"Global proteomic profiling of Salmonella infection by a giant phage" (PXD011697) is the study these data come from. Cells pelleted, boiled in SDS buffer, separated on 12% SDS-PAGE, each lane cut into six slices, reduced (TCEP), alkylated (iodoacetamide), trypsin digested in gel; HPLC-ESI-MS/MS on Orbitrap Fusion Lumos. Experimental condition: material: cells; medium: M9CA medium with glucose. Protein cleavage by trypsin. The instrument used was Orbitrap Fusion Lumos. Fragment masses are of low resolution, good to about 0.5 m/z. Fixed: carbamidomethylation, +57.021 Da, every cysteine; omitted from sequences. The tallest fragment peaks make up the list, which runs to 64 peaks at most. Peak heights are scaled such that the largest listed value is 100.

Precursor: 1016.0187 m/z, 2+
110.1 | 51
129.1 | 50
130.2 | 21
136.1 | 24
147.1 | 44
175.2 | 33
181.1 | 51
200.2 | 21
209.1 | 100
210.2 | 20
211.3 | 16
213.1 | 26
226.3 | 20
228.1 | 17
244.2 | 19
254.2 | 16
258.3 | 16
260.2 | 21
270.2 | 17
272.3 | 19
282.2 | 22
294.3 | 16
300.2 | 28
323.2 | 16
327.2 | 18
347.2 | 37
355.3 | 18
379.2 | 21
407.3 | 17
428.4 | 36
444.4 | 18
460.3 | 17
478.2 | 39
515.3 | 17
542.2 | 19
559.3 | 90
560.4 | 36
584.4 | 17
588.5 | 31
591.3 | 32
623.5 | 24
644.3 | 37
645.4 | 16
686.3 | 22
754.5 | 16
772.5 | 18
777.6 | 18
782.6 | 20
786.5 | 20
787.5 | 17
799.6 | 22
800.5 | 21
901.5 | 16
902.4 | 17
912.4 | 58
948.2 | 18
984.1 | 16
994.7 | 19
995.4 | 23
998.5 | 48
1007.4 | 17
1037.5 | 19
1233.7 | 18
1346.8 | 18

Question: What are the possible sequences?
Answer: HAPATHAISLMDLNPDSLK - confident

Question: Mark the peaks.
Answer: 129.1 y1-18; 147.1 y1; 181.1 a2; 209.1 b2; 260.2 y2; 347.2 y3; 460.3 b5-18; 478.2 b5; 542.2 y5-17; 559.3 y5; 560.4 y5+i; 623.5 b12^2; 686.3 b7; 777.6 y14^2; 786.5 y7; 799.6 b8; 901.5 y8; 912.4 y17^2

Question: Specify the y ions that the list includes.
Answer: y1, y2, y3, y5, y7, y8, y14 and y17.